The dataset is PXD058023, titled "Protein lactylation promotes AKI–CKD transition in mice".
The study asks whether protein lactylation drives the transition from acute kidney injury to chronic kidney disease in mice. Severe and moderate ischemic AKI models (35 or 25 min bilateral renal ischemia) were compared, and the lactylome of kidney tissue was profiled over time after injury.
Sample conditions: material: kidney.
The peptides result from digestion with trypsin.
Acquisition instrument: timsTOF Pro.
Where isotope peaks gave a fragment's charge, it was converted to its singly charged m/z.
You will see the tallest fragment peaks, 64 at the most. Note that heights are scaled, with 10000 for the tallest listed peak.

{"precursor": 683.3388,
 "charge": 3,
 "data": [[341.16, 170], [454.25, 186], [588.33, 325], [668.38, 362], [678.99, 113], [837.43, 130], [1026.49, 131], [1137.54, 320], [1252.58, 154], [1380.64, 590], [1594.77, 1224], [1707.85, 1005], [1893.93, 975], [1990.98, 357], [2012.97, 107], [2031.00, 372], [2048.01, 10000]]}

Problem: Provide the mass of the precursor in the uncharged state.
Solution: 2046.995 Da, found by subtracting 1.00728 from the m/z and multiplying the difference by 3.

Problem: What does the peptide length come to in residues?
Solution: 15 amino acid residues.

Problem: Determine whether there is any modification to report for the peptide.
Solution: Yes. Mods: hydroxyisobutyrylation on K5.

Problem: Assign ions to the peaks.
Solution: 588.33 -> y4, 1137.54 -> y8, 1252.58 -> y9 +D, 1380.64 -> y10 +Q, 1594.77 -> y11 +K(+86.04), 1707.85 -> y12 +L, 1893.93 -> y13 +W, 1990.98 -> y14 +P, 341.16 -> b3 +GPW, 454.25 -> b4 +L, 668.38 -> b5 +K(+86.04), 1026.49 -> b8 +QDD, 2048.01 -> precursor

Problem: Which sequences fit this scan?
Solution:
1. GPWLK(+86.04)QDDWTFHYLR | 0.90

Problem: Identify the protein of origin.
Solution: NADH dehydrogenase [ubiquinone] 1 alpha subcomplex subunit 10, mitochondrial (Ndufa10, Q99LC3), residues 281 to 295.

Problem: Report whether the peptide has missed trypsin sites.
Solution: No.